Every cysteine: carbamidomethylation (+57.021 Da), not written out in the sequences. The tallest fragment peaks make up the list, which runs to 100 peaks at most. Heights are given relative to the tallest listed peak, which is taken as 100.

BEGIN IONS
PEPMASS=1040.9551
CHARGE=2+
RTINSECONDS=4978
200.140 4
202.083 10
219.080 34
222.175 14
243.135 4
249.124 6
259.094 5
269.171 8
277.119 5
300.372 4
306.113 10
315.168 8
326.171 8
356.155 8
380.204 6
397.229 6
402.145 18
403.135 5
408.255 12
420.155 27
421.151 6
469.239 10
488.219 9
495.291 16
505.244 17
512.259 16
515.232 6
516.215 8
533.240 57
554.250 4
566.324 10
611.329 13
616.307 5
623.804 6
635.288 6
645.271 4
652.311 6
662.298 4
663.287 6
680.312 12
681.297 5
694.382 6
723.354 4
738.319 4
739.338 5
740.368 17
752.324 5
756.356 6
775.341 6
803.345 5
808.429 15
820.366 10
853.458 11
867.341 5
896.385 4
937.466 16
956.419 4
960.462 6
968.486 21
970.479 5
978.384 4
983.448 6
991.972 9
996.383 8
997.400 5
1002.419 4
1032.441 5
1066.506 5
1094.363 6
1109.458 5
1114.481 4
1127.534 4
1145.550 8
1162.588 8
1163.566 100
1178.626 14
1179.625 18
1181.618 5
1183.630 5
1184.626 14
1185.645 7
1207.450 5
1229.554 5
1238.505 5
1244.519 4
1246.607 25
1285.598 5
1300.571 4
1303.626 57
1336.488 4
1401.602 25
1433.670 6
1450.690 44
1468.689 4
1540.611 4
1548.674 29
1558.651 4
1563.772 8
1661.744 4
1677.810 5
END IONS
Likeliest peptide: M(ox)ASNIFGT(ph)PEENQASWAK(+4) (firm)
Modifications: oxidation on M1, phosphorylation on T8 and a SILAC label on K18; Mass error: +2.2 ppm; Explained intensity: 63%; Backbone bonds with an ion: 14 of 17; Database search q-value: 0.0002; From protein: Jupiter microtubule associated homolog 1 (JPT1, Q9UK76); Position in protein: 47-64; Species: Homo sapiens; Observed mass: 2079.896 Da; Order not shown by the fragments: M1-A2, G7-T8, A17-K18
Fragment annotation: {"internal SN": 202.083, "b(2)": 219.080, "y(2)": 222.175, "internal EE": 259.094, "b(3)": 306.113, "internal SNI": 315.168, "b(4)-CH4SO": 356.155, "b(4)-H2O": 402.145, "y(3)": 408.255, "b(4)": 420.155, "b(5)-CH4SO": 469.239, "y(4)": 495.291, "a(5)": 505.244, "b(5)-H2O": 515.232, "b(5)-NH3": 516.215, "b(5)": 533.240, "y(5)": 566.324, "b(6)-CH4SO": 616.307, "y(11)-H3PO4²⁺": 623.804, "y(12)-H3PO4²⁺": 652.311, "b(6)-H2O": 662.298, "b(6)-NH3": 663.287, "b(6)": 680.312, "y(6)": 694.382, "y(7)": 808.429, "b(8)-H3PO4": 820.366, "y(8)": 937.466, "precursor-H3PO4²⁺": 991.972, "precursor-NH3²⁺": 1032.441, "y(9)": 1066.506, "y(10)-H2O": 1145.550, "y(10)": 1163.566, "y(11)-H3PO4": 1246.607, "y(12)-H3PO4": 1303.626, "y(12)": 1401.602, "y(13)-H3PO4": 1450.690, "y(13)": 1548.674, "y(14)-H3PO4": 1563.772, "y(14)": 1661.744, "y(15)-H3PO4": 1677.810}

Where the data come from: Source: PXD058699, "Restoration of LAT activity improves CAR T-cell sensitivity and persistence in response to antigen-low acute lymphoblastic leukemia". Species of origin: Homo sapiens. Sample conditions: strain: Jurkat (CD22BBz CAR clone) co-incubated with NALM6; material: cells; time: 15 min co-incubation; extract: phosphopeptides (TiO2 and Fe-NTA enrichment); fraction: high pH fraction 6. The peptides result from digestion with trypsin. Tandem mass spectra were obtained on Q Exactive HF-X by means of HCD fragmentation.